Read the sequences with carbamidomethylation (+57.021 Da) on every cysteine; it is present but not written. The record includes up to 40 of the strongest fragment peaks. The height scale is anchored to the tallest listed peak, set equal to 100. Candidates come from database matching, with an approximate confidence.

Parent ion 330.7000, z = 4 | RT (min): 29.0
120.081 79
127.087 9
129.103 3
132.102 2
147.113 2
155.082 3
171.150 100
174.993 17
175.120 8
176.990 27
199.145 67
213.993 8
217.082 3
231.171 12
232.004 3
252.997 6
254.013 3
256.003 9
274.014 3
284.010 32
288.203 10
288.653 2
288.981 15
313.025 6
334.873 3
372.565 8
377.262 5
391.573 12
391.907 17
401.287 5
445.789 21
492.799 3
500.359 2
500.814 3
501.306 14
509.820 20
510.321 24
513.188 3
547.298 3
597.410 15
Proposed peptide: FGPQHRPVILR
Estimated probability: 0.99
PTMs: none
Calculated monoisotopic mass: 1318.7622 Da
Precursor mass error: +6.6 ppm
Protein match: Fermitin family homolog 3 (FERMT3, Q86UX7)
Organism: Homo sapiens
Precursor neutral mass: 1318.771 Da
Residues whose order the peaks leave open: none
Assignments:
120.081 79 F immonium
127.087 9 ?
129.103 3 ?
132.102 2 ?
147.113 2 ?
155.082 3 ?
171.150 100 ?
174.993 17 ?
175.120 8 y1
176.990 27 ?
199.145 67 ?
213.993 8 ?
217.082 3 ?
231.171 12 ?
232.004 3 ?
252.997 6 ?
254.013 3 ?
256.003 9 ?
274.014 3 ?
284.010 32 ?
288.203 10 y2
288.653 2 ?
288.981 15 ?
313.025 6 ?
334.873 3 ?
372.565 8 y9^3
377.262 5 y6^2
391.573 12 y10^3
391.907 17 ?
401.287 5 y3
445.789 21 y7^2
492.799 3 ?
500.359 2 y4
500.814 3 ?
501.306 14 y8-NH3^2
509.820 20 y8^2
510.321 24 y8^2 iso1
513.188 3 ?
547.298 3 ?
597.410 15 y5

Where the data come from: organism=Homo sapiens. The peptide ions were fragmented by HCD.